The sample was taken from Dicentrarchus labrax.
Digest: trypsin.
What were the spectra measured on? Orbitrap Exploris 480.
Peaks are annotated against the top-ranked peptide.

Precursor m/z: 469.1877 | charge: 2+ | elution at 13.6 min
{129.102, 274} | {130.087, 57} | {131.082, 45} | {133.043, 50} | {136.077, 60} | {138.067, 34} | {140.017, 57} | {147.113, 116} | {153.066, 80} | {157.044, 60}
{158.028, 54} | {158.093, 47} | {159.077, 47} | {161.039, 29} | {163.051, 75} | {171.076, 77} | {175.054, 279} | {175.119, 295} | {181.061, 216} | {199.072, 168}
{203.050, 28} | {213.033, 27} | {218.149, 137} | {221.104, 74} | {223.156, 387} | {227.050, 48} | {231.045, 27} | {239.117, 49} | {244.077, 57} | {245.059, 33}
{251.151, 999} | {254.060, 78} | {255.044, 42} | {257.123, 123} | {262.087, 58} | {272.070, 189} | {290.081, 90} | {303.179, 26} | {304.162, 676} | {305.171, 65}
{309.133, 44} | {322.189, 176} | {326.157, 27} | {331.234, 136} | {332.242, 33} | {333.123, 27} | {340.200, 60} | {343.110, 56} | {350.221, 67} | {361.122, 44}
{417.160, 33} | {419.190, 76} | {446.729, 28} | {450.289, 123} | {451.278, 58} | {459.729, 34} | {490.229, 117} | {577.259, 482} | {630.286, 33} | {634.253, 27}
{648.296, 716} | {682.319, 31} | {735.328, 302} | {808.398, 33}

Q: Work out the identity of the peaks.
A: 175.119 -> y1, 304.162 -> y2, 419.190 -> y3, 490.229 -> y4, 577.259 -> y5, 648.296 -> y6, 735.328 -> y7, 203.050 -> b1, 290.081 -> b2, 361.122 -> b3, 158.093 -> y1-NH3, 630.286 -> y6-H2O, 272.070 -> b2-H2O, 343.110 -> b3-H2O, 175.054 -> a1, 262.087 -> a2, 333.123 -> a3, 131.082 -> int. SA-CO, 159.077 -> int. SA, 133.043 -> Imm-C(cam)

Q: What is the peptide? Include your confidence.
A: (ac)-C(cam)SASADER
Reliability: 0.90
Could also be: none found

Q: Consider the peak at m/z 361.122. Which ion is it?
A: It is b3 at m/z 361.122: the first 3 residues (CSA), charge 1+.

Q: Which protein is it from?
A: Serotransferrin (A0A8C4EL87), residues 545 to 552; number of other genes with the same peptide: 6.